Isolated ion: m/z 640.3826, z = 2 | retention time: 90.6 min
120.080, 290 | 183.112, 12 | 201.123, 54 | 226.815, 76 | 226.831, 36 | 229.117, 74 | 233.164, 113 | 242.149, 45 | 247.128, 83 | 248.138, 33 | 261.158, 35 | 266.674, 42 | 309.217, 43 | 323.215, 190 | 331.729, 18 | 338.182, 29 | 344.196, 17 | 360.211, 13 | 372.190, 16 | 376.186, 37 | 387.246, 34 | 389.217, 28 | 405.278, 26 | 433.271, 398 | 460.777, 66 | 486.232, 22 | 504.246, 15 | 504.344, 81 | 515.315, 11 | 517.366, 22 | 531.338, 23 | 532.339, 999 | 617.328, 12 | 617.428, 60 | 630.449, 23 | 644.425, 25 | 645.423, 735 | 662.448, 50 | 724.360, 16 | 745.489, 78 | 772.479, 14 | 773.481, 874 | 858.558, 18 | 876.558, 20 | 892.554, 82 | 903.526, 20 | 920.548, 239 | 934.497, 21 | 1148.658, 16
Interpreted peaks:
247.128: y2+ +DL
360.211: y3+ +I
433.271: b1+ +(tmtpro)-Q
532.339: b2+ +V
645.423: b3+ +I
773.481: b4+ +Q
920.548: b5+ +F
1148.658: b7+ +ID
229.117: y2-H2O+
617.328: y5-H2O+
515.315: b2-NH3+
903.526: b5-NH3+
405.278: a1+
504.344: a2+
617.428: a3+
745.489: a4+
892.554: a5+
233.164: FI-CO internal
242.149: IQ internal
261.158: FI internal
376.186: FID internal
389.217: IQF internal
504.246: QFID internal
120.080: imm F
Best candidate: (tmtpro)-QVIQFIDL
ID confidence: 0.99
Elemental formula: C54[13C]7H99N11[15N]2O16; Monoisotopic mass: 1278.7508 Da; Share of listed intensity explained: 83%; Cleavages seen: 7 of 7; Neutral mass: 1278.751 Da; Termini: one end was not made by the enzyme; Order taken from the database: none

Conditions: Enzyme: trypsin. Tandem mass spectra were obtained on Orbitrap Fusion Lumos.